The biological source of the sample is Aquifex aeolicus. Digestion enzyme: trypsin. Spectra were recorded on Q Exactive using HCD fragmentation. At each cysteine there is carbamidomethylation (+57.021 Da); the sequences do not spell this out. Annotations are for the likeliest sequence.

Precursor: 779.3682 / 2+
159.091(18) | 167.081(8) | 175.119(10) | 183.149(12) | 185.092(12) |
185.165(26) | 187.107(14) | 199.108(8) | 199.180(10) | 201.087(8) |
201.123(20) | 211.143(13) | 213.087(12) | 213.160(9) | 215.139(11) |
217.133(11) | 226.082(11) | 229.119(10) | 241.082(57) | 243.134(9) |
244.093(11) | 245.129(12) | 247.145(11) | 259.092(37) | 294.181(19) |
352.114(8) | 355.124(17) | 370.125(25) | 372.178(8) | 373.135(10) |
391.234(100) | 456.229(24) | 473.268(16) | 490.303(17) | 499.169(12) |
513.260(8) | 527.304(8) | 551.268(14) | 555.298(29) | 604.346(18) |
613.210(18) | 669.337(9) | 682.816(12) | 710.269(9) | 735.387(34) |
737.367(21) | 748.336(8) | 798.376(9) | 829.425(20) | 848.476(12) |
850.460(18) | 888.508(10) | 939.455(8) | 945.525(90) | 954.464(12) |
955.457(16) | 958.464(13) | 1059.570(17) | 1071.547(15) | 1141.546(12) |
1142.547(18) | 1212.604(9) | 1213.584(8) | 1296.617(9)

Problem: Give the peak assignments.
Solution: y2 +FK = 294.181, y3 +P = 391.234, y4 +V = 490.303, y5 +N = 604.346, y6 +M = 735.387, y7 +L = 848.476, y8 +P = 945.525, y8²⁺ = 473.268, y9 +N = 1059.570, b2 +(pyro)-QE = 241.082, b3 +E = 370.125, b4 +E = 499.169, b5 +N = 613.210, b6 +P = 710.269, b3-H2O = 352.114, a2 = 213.087, internal PL-CO = 183.149, internal PL = 211.143, internal PF-CO = 217.133, internal EN-H2O = 226.082, internal EN = 244.093, internal PF = 245.129, internal EE = 259.092, internal EEN-H2O = 355.124, internal EEN = 373.135, internal NPLM = 456.229, internal PLMNV = 555.298

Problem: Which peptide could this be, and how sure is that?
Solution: (pyro)-QEEENPLMNVPFK
Certainty: secure, 99%

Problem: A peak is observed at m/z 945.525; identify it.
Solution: The identity of the m/z 945.525 peak is y8: the last 8 residues (PLMNVPFK), charge 1+.

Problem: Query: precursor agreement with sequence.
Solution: The calculated m/z equals 779.3663; accordingly, the error equals +2.4 ppm.

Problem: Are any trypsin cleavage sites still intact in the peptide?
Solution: The peptide contains none.

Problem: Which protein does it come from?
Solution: Methyltransferase domain-containing protein (aq_1457, O67440), residues 193 to 205.